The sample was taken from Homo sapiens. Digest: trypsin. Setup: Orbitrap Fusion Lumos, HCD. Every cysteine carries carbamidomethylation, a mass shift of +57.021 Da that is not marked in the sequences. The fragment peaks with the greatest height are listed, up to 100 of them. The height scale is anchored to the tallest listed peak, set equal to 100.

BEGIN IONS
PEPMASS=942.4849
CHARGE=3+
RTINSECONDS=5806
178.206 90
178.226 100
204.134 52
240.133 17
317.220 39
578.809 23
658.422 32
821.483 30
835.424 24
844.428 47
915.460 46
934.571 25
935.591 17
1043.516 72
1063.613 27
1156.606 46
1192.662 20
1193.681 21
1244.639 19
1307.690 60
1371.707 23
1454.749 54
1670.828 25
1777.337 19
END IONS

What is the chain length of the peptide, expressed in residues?
Number of residues: 23.

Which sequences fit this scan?
KEVMQEVAQLSQFDEELYK[GG]VIGK
Confidence: high

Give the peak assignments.
1043.516 = b(9); 1307.690 = y(10); 1454.749 = y(11); 204.134 = y(2); 844.428 = b(7); 915.460 = b(8); 1156.606 = b(10); 317.220 = y(3); 658.422 = y(5); 821.483 = y(6); 1063.613 = y(8); 934.571 = y(7); 835.424 = y(13)++; 578.809 = b(10)++; 1371.707 = b(12); 1192.662 = y(9); 240.133 = b(2)-H2O

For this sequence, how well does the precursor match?
m/z calculated: 942.4845. Resulting error: +0.4 ppm.

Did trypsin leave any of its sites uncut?
1 skipped, after K1.

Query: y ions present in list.
y2, y3, y5, y6, y7, y8, y9, y10, y11 and y13.

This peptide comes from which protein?
Serine--tRNA ligase, cytoplasmic (SARS1, P49591), residues 231 to 253.